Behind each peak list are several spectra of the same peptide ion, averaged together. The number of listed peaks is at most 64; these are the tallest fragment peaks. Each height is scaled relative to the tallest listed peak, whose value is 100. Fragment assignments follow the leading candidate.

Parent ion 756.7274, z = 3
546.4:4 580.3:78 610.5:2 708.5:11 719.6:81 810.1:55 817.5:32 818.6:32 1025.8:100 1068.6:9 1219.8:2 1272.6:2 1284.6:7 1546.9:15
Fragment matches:
- 580.3: y2
- 1068.6: b7
- 817.5: y5-H2O
- 818.6: y5-NH3
- 1284.6: b9-H2O
- 708.5: b10-H2O(2+)
Assignment: [+304.2054]-LSGDEFDSFMALAEK[+304.2054] (toss-up)

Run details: Sample: Arabidopsis thaliana. Ion dissociation was performed by CID. MS2 resolution: low (0.5 m/z tolerance).